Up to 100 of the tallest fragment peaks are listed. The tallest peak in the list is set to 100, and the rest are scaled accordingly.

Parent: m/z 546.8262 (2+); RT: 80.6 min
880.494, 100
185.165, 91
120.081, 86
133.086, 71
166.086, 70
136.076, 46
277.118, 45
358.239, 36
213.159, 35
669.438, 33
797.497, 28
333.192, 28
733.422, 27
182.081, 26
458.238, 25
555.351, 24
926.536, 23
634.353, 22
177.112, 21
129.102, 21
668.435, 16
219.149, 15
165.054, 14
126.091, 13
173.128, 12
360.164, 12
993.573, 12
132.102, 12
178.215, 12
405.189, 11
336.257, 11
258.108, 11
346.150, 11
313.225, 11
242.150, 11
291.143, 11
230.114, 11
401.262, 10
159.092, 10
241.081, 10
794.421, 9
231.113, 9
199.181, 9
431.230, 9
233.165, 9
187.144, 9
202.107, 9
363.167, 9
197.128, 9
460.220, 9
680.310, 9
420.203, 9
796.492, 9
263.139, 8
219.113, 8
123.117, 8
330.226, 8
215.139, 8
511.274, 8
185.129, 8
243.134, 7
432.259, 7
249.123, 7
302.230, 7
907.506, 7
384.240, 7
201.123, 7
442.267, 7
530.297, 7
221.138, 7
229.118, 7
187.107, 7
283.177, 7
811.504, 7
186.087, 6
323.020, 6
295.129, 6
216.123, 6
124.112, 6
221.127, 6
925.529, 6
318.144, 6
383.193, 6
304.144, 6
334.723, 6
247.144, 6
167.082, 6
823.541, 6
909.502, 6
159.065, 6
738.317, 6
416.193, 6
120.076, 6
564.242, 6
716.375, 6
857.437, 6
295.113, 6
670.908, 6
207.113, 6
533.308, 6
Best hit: VIFVTTVWK (confident, 99%)
Modified residues: none | Elemental formula: C55H85N11O12 | Theoretical neutral mass: 1091.6379 Da | Mass error: -0.1 ppm | Intensity explained: 29% | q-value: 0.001 | Protein: Adhesion G protein-coupled receptor E5 (ADGRE5, P48960) | Protein positions: 709-717 | Organism: Homo sapiens
Matched peaks:
120.08	imm F
129.10	y1-H2O
159.09	imm W
185.17	a2
213.16	b2
333.19	y2
432.26	y3
533.31	y4
634.35	y5
733.42	y6
880.49	y7
993.57	y8
Likely co-fragmented peptide: KAIELLQEF, 2+, precursor 545.81. Ions: y1 166.09, y2 295.13, b3 313.23, b4 442.27, b5 555.35, b6 668.44, b7 796.49, b8 925.53

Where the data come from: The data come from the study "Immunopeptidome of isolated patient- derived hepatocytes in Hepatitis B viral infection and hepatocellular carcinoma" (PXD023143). The sample comes from Homo sapiens. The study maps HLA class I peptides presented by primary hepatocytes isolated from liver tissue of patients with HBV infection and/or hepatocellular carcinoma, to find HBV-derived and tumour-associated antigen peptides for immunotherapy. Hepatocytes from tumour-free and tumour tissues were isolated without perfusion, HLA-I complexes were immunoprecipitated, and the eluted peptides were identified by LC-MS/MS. Recorded for this sample: extract: HLA-I bound peptides (immunoprecipitation). Which protease was used? None; the peptides were measured undigested. MS2 spectra: HCD, acquired on Orbitrap Fusion Lumos.